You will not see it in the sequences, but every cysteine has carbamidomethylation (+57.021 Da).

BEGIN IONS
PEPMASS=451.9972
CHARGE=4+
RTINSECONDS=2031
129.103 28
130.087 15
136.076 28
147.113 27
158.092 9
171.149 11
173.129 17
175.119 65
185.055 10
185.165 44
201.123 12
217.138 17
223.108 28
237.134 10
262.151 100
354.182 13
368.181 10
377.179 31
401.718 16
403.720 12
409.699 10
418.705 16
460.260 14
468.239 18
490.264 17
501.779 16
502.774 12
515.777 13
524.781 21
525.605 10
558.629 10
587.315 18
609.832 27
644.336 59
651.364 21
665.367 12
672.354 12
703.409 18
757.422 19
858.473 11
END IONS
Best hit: LVERPQSHTIGPLDSR
Confidence in the match: 0.99
Modifications: none
Molecular formula: C77H129N25O25
Theoretical neutral mass: 1803.9591 Da
Precursor error: +0.3 ppm
Intensity explained: 51%
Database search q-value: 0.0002
From protein: Coatomer subunit beta (CPC24, D7G7C5)
Measured neutral mass: 1803.960 Da
Peak assignments: 175.12 = y1, 262.15 = y2, 377.18 = y3, 490.26 = y4, 587.32 = y5, 644.34 = y6, 757.42 = y7, 858.47 = y8, 524.78 = b9(2+), 609.83 = b11(2+), 158.09 = y1-NH3, 515.78 = b9-H2O(2+), 185.17 = a2

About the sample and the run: Organism: Ectocarpus siliculosus. Recorded for this sample: strain: Ec32; material: histones from isolated nuclei; extract: acid-extracted histones, SDS-PAGE gel band, protease digest. Digestion enzyme: trypsin. Acquisition: HCD on Q Exactive HF-X.